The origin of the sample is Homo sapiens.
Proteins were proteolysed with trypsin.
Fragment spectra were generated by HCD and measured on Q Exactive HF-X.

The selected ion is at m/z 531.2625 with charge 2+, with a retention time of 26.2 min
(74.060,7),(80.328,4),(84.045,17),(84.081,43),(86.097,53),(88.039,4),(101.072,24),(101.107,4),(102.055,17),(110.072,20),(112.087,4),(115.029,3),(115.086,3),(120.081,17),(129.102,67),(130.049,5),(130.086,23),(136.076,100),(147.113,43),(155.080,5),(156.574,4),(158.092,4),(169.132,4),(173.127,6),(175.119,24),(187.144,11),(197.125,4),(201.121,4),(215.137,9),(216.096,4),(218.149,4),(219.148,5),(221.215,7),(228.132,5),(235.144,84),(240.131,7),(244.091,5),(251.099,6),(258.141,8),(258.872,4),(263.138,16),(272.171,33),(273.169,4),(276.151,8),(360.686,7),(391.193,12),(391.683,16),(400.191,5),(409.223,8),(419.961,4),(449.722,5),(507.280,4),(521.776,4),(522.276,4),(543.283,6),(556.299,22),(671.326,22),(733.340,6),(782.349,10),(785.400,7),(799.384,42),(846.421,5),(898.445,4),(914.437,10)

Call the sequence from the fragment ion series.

Precursor (2+) at m/z 531.2625: neutral mass 1060.510 Da.

The y ions, taken from the C-terminus, build up from water plus a proton (19.018):
y1 175.119: +156.101 = R
y2 272.171: +97.052 = P
y3 409.223: +137.052 = H
y4 556.299: +147.076 = F
y5 671.326: +115.027 = D
y6 799.384: +128.058 = Q
y7 898.445: +99.061 = V
Step from the final y ion to the whole peptide (MH+): 163.07 = Y

Reading the b ions from the N-terminus, with a proton (1.007) as the start:
b2 263.138: +262.131 = possibly V + Y
b3 391.193: +128.055 = Q

Matched peptide: YVQDFHPR. Calculated mass: 1060.509 Da.

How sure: 0.99
Fragment annotation:
175.119: y1
272.171: y2
409.223: y3
556.299: y4
671.326: y5
799.384: y6
400.191: y6++
898.445: y7
449.722: y7++
263.138: b2
391.193: b3
158.092: y1-NH3
782.349: y6-NH3
391.683: y6-NH3++
235.144: a2
216.096: int QD-CO
228.132: int VQ
244.091: int QD
84.045: imm. Q-NH3
88.039: imm. D
101.072: imm. Q
110.072: imm. H
112.087: imm. R-NH3
120.081: imm. F
136.076: imm. Y